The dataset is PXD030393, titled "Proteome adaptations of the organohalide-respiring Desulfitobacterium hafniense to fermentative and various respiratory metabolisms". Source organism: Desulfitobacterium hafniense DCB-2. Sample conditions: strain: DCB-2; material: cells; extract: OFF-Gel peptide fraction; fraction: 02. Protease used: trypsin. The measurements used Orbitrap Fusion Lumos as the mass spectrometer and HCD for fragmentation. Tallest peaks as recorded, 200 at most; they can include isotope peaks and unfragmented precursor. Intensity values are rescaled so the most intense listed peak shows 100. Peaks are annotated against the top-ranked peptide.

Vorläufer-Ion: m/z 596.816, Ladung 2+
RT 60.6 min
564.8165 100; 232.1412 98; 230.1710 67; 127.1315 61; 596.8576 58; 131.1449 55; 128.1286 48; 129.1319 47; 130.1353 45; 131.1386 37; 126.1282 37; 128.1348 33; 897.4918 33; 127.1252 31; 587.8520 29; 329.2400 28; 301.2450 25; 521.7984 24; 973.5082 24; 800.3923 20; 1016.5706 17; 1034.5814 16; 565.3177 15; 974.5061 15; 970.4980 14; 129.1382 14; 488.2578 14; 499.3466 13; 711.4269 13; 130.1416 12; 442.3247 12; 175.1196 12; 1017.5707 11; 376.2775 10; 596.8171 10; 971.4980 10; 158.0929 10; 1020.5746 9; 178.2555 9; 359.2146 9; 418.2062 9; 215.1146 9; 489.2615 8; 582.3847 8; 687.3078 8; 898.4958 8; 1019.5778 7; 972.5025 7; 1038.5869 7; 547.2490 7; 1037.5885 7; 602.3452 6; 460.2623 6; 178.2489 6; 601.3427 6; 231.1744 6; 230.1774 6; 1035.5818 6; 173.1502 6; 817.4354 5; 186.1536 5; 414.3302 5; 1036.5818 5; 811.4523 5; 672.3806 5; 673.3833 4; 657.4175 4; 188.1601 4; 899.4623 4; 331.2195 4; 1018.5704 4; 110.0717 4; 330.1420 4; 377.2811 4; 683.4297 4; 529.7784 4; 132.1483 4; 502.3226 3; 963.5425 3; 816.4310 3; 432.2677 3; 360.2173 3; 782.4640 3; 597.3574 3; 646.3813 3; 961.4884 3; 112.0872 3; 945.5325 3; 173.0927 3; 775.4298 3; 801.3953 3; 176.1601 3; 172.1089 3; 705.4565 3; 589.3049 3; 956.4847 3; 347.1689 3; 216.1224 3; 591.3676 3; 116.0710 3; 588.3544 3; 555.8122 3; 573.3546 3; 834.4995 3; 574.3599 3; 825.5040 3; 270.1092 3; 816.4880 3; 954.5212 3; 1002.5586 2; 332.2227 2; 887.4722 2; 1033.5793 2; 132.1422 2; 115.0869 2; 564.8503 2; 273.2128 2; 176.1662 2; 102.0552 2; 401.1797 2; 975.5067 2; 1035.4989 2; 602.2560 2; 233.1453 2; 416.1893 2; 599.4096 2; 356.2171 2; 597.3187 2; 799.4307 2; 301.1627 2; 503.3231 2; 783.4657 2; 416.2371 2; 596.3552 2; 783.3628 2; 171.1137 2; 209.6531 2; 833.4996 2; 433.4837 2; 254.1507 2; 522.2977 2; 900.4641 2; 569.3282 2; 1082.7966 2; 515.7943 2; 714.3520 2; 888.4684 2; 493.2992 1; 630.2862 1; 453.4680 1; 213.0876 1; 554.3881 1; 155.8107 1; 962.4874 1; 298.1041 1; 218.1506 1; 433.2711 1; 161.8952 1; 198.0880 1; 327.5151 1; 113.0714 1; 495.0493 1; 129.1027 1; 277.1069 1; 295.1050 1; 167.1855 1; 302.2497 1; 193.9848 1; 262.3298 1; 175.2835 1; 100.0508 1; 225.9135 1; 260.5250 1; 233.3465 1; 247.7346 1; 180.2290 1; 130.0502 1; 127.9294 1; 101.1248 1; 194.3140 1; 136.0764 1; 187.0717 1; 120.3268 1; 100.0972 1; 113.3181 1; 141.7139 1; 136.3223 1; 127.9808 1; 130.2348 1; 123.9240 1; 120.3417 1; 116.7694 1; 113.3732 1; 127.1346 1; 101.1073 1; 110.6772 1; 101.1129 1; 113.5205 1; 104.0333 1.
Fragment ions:
immonium E	102.0552
immonium R-17	112.0872
reporter	126.1282
reporter	127.1252
reporter	127.1315
reporter	127.1346
reporter	128.1286
reporter	128.1348
reporter	129.1319
reporter	129.1382
reporter	130.1353
reporter	130.1416
reporter	131.1386
reporter	131.1449
reporter isotope	132.1422
reporter isotope	132.1483
y1-17	158.0929
y1	175.1196
y2-17	215.1146
whole tag	230.1710
whole tag isotope	231.1744
y2	232.1412
y2 isotope	233.1453
a1	301.2450
a1 isotope	302.2497
b1	329.2400
y3-17	330.1420
y3	347.1689
y4-17	401.1797
a2	414.3302
y4	418.2062
b2	442.3247
b3	499.3466
y5	547.2490
prec-64^2	564.8165
prec-64^2 isotope	565.3177
b4-64	582.3847
prec^2	596.8171
prec^2 isotope	597.3187
y6-64	630.2862
b4	646.3813
y7-64	687.3078
b5-64	711.4269
b5	775.4298
b6-64	782.4640
b6-64 isotope	783.4657
y8-64	800.3923
y8-64 isotope	801.3953
b7-64	897.4918
b7-64 isotope	898.4958
b7	961.4884
b7 isotope	962.4874
Interpretation: (+229.16)-VLGM(+15.99)EADGR - secure
Mods: a TMT 6/10/11-plex tag on the N-terminus and oxidation on M4; Chemical formula: C46[13C]4H86N13[15N]O17S; Theoretical neutral mass: 1191.6121 Da; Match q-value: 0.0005; Source protein: Elongation factor G (Dhaf_2972, B8FYS2); Precursor neutral mass: 1191.617 Da